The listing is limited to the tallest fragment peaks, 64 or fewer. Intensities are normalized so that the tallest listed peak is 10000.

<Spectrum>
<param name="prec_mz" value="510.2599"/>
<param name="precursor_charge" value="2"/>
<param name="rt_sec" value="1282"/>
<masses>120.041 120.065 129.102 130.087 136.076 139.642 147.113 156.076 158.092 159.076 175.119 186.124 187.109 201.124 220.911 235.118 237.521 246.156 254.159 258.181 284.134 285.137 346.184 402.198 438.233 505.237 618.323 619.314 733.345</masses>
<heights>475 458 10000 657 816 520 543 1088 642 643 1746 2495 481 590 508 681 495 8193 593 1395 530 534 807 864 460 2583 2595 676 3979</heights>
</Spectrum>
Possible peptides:
1. TGKDLSGDAR | 99%
PTMs: none
Intensity explained: 53%
Order taken from the database: T1-G2, S6-D8
Ion assignments:
  175.119 y1
  246.156 y2
  505.237 y5
  618.323 y6
  733.345 y7
  159.076 b2
  402.198 b4
  158.092 y1-NH3
  186.124 int GK
  201.124 int LS

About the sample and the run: Conditions of this sample: material: conidial surface peptides (trypsin shaving); medium: potato dextrose agar. The enzyme used for digestion was trypsin. MS used: Q Exactive HF.